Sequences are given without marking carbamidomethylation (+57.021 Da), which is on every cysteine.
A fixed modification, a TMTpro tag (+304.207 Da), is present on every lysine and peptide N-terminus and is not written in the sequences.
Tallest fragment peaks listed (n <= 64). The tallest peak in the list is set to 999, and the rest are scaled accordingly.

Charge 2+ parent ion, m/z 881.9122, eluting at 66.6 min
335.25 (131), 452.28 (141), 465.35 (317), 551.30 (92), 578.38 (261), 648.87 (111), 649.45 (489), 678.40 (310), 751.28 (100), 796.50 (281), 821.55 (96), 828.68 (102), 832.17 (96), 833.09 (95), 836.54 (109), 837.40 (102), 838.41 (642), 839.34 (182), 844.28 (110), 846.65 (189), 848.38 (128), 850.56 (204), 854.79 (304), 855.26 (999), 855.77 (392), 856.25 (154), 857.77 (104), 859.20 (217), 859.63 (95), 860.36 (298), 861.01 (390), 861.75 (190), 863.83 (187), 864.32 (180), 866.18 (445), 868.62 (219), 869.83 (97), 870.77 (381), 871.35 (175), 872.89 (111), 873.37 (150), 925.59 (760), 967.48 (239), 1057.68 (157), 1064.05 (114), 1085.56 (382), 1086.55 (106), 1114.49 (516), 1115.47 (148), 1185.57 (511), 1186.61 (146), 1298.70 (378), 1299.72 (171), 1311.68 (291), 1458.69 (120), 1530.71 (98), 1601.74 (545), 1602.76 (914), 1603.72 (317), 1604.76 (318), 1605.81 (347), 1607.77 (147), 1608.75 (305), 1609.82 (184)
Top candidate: CLAFECPENYR
ID confidence: 99%
Chemical formula: C70[13C]7H116N18[15N]2O23S2; Theoretical neutral mass: 1761.8139 Da; Precursor error: -2.3 ppm; Bond coverage: 7 of 10; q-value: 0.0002
Annotated peaks:
335.25 131 none
452.28 141 y3
465.35 317 b1
551.30 92 none
578.38 261 b2
648.87 111 none
649.45 489 b3
678.40 310 y5
751.28 100 none
796.50 281 b4
821.55 96 none
828.68 102 none
832.17 96 none
833.09 95 none
836.54 109 none
837.40 102 none
838.41 642 y6
839.34 182 y6 13C
844.28 110 none
846.65 189 none
848.38 128 none
850.56 204 none
854.79 304 none
855.26 999 none
855.77 392 none
856.25 154 none
857.77 104 none
859.20 217 none
859.63 95 none
860.36 298 none
861.01 390 none
861.75 190 none
863.83 187 none
864.32 180 none
866.18 445 none
868.62 219 none
869.83 97 none
870.77 381 none
871.35 175 none
872.89 111 parent-H2O++
873.37 150 none
925.59 760 b5
967.48 239 y7
1057.68 157 none
1064.05 114 none
1085.56 382 b6
1086.55 106 b6 13C
1114.49 516 y8
1115.47 148 y8 13C
1185.57 511 y9
1186.61 146 y9 13C
1298.70 378 y10
1299.72 171 y10 13C
1311.68 291 b8
1458.69 120 none
1530.71 98 none
1601.74 545 none
1602.76 914 none
1603.72 317 none
1604.76 318 none
1605.81 347 none
1607.77 147 none
1608.75 305 none
1609.82 184 none

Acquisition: Sample organism: Homo sapiens. Sample conditions: material: cultured cells; extract: OOPS interface (RNA-bound proteins); mixed conditions: mesothelioma patient-derived cell lines 7T, 8T, 13T and healthy primary control cells. Protease used: trypsin. How were the spectra acquired? On Orbitrap Fusion Lumos, using CID. Low-resolution MS/MS; allow 0.5 m/z on fragment masses.